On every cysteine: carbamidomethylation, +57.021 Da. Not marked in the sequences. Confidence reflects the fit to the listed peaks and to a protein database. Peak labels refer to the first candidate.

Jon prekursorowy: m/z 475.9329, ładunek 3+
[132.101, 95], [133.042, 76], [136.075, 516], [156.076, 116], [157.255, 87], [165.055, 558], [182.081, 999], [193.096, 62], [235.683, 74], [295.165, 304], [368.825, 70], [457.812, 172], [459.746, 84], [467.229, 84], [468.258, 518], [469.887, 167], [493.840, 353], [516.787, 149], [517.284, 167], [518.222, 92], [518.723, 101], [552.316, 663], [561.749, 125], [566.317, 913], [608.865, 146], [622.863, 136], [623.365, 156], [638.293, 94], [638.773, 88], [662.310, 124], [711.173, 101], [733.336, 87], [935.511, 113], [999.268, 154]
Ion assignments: imm Y (136.075), y1 (182.081), y2 (295.165), b8-NH3^2 (459.746), b8^2 (468.258), b9^2 (516.787), b9^2 13C (517.284), b10^2 (566.317), b11^2 (622.863), b11^2 13C (623.365), b8 (935.511)
Best match: KVVEHRADPVLY
How sure: high
Other possibilities: none
Mods: none | Elemental formula: C65H104N18O18 | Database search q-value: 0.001 | Source protein: Exostosin-2 (Ext2, P70428) | Species: Mus musculus

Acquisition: The sample material stems from Mus musculus. The study maps glycan modifications on the thrombospondin type 1 repeats of ADAMTSL2, including O-fucosylation, glucose-fucose elongation, C-mannosylation and N-glycosylation. Recombinant mouse ADAMTSL2 (wild type or the geleophysic dysplasia mutant S641L) was expressed in HEK293T cells, purified and digested with trypsin or chymotrypsin for glycopeptide mass spectrometry. Recorded for this sample: strain: HEK293T (expression host); material: purified recombinant ADAMTSL2-Myc-6xHis protein. Protease: chymotrypsin. Fragmentation by HCD; spectra measured on Q Exactive.